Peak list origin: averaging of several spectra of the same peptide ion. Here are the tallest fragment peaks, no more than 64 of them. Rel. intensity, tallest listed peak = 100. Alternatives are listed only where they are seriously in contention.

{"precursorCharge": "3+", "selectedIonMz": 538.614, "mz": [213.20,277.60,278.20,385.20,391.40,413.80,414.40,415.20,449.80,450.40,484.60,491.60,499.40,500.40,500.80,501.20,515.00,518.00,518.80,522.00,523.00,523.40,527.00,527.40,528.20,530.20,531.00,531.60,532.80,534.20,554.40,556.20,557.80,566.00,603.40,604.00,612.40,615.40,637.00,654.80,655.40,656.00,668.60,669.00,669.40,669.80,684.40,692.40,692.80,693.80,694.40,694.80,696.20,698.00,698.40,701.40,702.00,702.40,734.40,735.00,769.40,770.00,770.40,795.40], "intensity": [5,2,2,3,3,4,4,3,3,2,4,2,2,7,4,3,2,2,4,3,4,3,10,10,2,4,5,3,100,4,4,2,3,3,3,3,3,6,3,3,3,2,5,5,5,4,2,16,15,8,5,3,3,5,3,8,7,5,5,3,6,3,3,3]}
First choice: VLLSAMTENTYLMK
Confidence: 99%
Competing matches: none close
Theoretical neutral mass: 1612.8205 Da
Cleavages seen: 6 of 13
Peaks accounted for: 532.80: prec-H2O+++, 692.40: y12-H2O++, 701.40: y12++, 615.40: b6+, 769.40: y6+, 213.20: b2+, 554.40: y4+, 655.40: y5+, 278.20: y2+

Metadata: Organism: Danio rerio. Fragmentation used: CID. MS2 resolution: low (0.5 m/z tolerance).